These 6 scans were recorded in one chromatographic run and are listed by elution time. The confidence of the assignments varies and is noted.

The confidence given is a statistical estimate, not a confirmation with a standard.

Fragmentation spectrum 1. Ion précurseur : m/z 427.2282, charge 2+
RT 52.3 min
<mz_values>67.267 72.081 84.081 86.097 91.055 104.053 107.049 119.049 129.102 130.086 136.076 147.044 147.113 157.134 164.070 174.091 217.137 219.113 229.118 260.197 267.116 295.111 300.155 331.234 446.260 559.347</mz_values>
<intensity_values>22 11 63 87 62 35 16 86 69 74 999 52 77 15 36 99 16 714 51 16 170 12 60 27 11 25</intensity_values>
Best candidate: YMLDALK - 99%
Modified residues: none | Molecular formula: C39H64N8O11S | Explained intensity: 61% | Cleavages seen: 5 of 6 | Protein: Beta sliding clamp (dnaN, A0A0B6AHH8)
Labelled peaks: 84.081 is Imm-K-NH3; 86.097 is Imm-L/I; 104.053 is Imm-M; 129.102 is y1-H2O; 130.086 is y1-NH3; 136.076 is Imm-Y; 147.113 is y1; 229.118 is int(LD); 260.197 is y2; 267.116 is a2; 295.111 is b2; 300.155 is int(LDA); 331.234 is y3; 446.260 is y4; 559.347 is y5

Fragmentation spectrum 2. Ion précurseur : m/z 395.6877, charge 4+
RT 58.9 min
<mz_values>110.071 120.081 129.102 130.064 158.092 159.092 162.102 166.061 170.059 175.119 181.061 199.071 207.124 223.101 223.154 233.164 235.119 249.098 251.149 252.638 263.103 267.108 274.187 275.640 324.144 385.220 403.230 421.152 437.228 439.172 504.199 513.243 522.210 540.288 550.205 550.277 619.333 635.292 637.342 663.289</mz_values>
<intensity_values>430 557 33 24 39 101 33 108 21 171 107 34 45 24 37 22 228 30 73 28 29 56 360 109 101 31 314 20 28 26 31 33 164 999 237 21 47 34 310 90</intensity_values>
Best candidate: EDWHLFDPHEVR - 90%
Modified residues: none | Molecular formula: C72H98N20O21 | Explained intensity: 84% | Cleavages seen: 5 of 11 | Protein: Ribonucleoside-diphosphate reductase (BG04_1875, A0A0B6AI11)
Labelled peaks: 110.071 is Imm-H; 120.081 is Imm-F; 158.092 is y1-NH3; 159.092 is Imm-W; 175.119 is y1; 207.124 is int(PH-CO); 223.154 is int(HL-CO); 235.119 is int(PH); 249.098 is int(HE-H2O); 251.149 is int(HL); 263.103 is int(FD); 267.108 is int(HE); 274.187 is y2; 324.144 is int(WH); 385.220 is y3-H2O; 403.230 is y3; 437.228 is int(WHL); 439.172 is int(DWH); 513.243 is int(HLFD); 540.288 is y4; 550.205 is b4-H2O; 619.333 is y5-H2O; 637.342 is y5; 663.289 is b5-H2O

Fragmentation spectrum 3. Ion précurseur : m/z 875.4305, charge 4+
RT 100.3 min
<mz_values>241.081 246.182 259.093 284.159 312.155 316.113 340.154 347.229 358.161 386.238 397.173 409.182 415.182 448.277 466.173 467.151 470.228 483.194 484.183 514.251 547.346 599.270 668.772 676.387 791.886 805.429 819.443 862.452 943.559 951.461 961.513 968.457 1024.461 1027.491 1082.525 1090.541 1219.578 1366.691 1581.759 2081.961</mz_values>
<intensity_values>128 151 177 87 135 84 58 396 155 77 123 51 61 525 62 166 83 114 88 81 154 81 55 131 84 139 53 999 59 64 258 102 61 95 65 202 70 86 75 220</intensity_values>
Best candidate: TGNGGNPSWTYPHVLGLDSAGVVEEVGEEVTTVK - 90%
Modified residues: none | Molecular formula: C153H236N40O54 | Explained intensity: 68% | Cleavages seen: 10 of 33 | Protein: Zinc-binding dehydrogenase family protein (BG04_3198, A0A0B6AGS4)
Labelled peaks: 241.081 is int(EE-H2O); 246.182 is y2; 259.093 is int(EE); 316.113 is int(GEE); 347.229 is y3; 358.161 is int(VEE); 415.182 is int(EEVG); 448.277 is y4; 483.194 is b6-H2O; 484.183 is b6-NH3; 547.346 is y5; 676.387 is y6; 805.429 is y7; 862.452 is y8; 961.513 is y9; 968.457 is b19-H2O++; 1581.759 is b15; 2081.961 is b21

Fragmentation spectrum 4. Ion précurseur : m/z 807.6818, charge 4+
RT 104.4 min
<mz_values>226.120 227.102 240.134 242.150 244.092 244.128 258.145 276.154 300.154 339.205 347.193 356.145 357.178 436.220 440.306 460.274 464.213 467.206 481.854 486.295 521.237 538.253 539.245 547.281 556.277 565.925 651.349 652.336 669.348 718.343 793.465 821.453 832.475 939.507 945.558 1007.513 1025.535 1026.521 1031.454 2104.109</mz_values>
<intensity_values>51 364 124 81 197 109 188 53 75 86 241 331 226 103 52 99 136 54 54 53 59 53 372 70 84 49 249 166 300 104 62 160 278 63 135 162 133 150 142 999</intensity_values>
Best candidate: QAGELGLLGADVPEEYGGLGLDKITSALIAEK - 90%
Modified residues: none | Molecular formula: C143H235N35O49 | Explained intensity: 80% | Cleavages seen: 11 of 31 | Protein: Acyl-CoA dehydrogenase (BG04_1995, A0A0B6A5I2)
Labelled peaks: 227.102 is int(PE); 242.150 is int(LGA); 244.092 is int(GAD); 244.128 is int(DK); 258.145 is y2-H2O; 276.154 is y2; 300.154 is int(GEL); 347.193 is y3; 356.145 is int(PEE); 357.178 is int(GELG); 460.274 is y4; 538.253 is b6-H2O; 539.245 is b6-NH3; 556.277 is b6; 651.349 is b7-H2O; 652.336 is b7-NH3; 669.348 is b7; 793.465 is y16++; 821.453 is b9-H2O; 832.475 is y8; 939.507 is y18++; 945.558 is y9; 1007.513 is b11-H2O; 1025.535 is b11; 2104.109 is y20

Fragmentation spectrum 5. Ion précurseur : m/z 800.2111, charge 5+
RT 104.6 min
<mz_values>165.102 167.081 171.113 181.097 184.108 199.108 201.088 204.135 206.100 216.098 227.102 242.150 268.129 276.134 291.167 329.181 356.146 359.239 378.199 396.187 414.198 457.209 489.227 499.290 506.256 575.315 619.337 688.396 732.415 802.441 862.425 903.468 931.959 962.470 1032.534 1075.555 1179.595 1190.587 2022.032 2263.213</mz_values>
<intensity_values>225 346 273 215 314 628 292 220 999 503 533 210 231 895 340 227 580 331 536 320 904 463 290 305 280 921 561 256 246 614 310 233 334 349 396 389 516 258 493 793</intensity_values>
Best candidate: LKTDYLDLLLLHRPDPLMDPEEVAEAFNELQSSGK - 30%; LKTDYLDILLLHRPDPLMDPEEVAEAFNELQSSGK - 30%; anything else - 40%
Labelled peaks for the first candidate: 204.135 is y2; 291.167 is y3; 378.199 is y4; 489.227 is y5-NH3; 506.256 is y5; 619.337 is y6; 862.425 is y8; 2263.213 is b19

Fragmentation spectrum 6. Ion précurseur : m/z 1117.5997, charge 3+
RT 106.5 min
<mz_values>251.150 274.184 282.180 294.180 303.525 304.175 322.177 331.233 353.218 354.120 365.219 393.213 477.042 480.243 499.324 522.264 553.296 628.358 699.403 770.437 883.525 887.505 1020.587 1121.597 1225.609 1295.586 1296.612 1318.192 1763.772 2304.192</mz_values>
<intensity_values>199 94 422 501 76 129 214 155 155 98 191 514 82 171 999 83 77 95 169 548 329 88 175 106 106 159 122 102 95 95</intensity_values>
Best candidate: EPLASEYGYFRPGLILFTYLHLAAEPALAK - 60%; anything else - 40%
Labelled peaks: 251.150 is int(LH); 282.180 is int(PLA); 304.175 is int(FR); 322.177 is b3-H2O; 331.233 is y3; 353.218 is int(PALA); 393.213 is b4-H2O; 480.243 is b5-H2O; 499.324 is y5; 628.358 is y6; 699.403 is y7; 770.437 is y8; 883.525 is y9; 1020.587 is y10; 1225.609 is b21-H2O++; 1295.586 is b11-H2O; 1296.612 is b11-NH3; 1318.192 is b23-NH3++

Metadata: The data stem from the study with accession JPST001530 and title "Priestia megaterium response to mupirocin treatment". The sample originates from Priestia megaterium NBRC 15308 = ATCC 14581. Experimental condition: strain: NBRC 15308 (ATCC 14581). Cleavage enzyme: trypsin. The data come from Q Exactive.